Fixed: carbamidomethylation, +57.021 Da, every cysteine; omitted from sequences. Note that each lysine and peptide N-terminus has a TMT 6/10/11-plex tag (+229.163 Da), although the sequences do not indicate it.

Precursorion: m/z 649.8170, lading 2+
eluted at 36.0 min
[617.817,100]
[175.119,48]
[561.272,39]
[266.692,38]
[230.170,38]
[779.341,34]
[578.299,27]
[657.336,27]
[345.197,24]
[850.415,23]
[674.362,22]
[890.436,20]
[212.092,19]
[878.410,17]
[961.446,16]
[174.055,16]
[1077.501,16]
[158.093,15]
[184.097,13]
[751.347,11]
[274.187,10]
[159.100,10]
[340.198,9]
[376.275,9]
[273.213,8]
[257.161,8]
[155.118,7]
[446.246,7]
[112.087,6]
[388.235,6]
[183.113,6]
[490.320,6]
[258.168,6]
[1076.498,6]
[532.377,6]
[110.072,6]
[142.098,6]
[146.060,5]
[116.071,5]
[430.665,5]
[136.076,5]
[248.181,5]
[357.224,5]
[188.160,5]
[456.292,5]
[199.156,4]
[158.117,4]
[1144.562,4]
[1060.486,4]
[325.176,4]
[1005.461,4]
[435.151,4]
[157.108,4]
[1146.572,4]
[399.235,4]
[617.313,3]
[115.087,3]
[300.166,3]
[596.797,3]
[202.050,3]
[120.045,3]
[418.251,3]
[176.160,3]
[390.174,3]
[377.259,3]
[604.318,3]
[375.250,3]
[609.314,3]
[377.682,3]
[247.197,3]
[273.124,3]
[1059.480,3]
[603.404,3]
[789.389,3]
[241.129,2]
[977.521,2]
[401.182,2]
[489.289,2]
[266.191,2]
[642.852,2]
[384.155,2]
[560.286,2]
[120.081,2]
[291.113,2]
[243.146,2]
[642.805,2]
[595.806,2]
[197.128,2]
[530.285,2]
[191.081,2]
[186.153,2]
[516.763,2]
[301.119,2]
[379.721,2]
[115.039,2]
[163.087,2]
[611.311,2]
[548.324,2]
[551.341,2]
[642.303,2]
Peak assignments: y1 +R at 175.119; y2 +V at 274.187; b1 +D at 345.197; b2 +T at 446.246; b3 +D at 561.272; b4 +W[Dioxidation] at 779.341; b5 +V at 878.410; y1-H2O at 157.108; y1-NH3 at 158.093; y2-NH3 at 257.161; y3-CH4SO at 357.224; y4-CH4SO at 456.292; y5-CH4SO at 674.362; y6-CH4SO at 789.389; y7-CH4SO at 890.436; b6-CH4SO at 961.446; a2 at 418.251; a4 at 751.347; a5 at 850.415; precursor-CH4SO 2+ at 617.817; internal TDW[Dioxidation] at 435.151; R-NH3 immonium at 112.087; whole tag at 230.170
Peptide matches:
#1 DTDW[Dioxidation]VM[Oxidation]VR (90%)
Modified residues: dioxidation on W4 and oxidation on M6
Monoisotopic mass: 1297.6175 Da
Mass error: +1.5 ppm
Bond coverage: 7 of 7
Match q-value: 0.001
Protein's organism: Mus musculus
Neutral mass: 1297.619 Da

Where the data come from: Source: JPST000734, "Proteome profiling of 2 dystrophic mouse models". Source organism: Mus musculus. The sample: strain: C57BL/6 background; material: tibialis anterior muscle; health: mixed: healthy and Duchenne muscular dystrophy models; time: 16 weeks of age; multiplexed genotypes: wild type, mdx, mdx52 (3 mice each); fraction: IEF fraction 22. The peptides come from proteins digested with trypsin. Instrument: Q Exactive; fragmentation: HCD.